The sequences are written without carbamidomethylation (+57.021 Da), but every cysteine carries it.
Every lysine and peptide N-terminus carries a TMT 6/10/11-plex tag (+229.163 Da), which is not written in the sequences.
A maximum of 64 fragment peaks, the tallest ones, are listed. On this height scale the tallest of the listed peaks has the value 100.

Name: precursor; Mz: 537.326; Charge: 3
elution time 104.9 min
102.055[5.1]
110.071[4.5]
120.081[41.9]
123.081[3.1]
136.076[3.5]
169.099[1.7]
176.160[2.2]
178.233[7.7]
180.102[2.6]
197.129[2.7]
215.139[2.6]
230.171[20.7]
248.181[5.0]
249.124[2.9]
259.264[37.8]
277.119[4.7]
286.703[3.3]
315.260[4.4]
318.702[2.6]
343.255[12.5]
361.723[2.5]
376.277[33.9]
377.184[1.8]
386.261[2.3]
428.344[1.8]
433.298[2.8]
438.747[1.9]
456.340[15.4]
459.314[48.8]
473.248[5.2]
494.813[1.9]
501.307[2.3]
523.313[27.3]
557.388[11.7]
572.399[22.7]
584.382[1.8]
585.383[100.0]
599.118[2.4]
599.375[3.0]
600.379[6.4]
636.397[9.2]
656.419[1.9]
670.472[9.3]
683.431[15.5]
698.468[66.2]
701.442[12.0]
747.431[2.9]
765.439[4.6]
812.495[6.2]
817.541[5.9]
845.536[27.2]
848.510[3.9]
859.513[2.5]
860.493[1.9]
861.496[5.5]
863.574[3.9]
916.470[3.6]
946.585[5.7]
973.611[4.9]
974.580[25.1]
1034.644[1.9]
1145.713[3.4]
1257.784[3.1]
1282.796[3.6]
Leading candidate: LLEIFELM[+15.9949]K [99%]
Mods: oxidation on M8; Cleavages seen: 8 of 8; Protein's organism: Bacillus subtilis; Residues the ladder does not order: none
Ions assigned: 102.06 is immonium E; 120.08 is immonium F; 230.17 is intact tag; 249.12 is int(FE-CO); 277.12 is int(FE); 286.70 is y3-CH4SO^2; 315.26 is a1; 318.70 is y3^2; 343.26 is b1; 376.28 is y1; 428.34 is a2; 456.34 is b2; 459.31 is y2-CH4SO; 523.31 is y2; 557.39 is a3; 572.40 is y3-CH4SO; 585.38 is b3; 636.40 is y3; 670.47 is a4; 698.47 is b4; 701.44 is y4-CH4SO; 747.43 is y4-H2O; 765.44 is y4; 817.54 is a5; 845.54 is b5; 848.51 is y5-CH4SO; 946.59 is a6; 974.58 is b6

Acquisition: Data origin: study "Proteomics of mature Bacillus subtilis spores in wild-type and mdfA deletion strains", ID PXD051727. The sample comes from Bacillus subtilis PY79. Sample details: strain: PY79; material: mature spores; extract: high pH reversed-phase peptide fraction; fraction: 6. The proteins were cleaved with trypsin. Mass spectrometer: Orbitrap Fusion.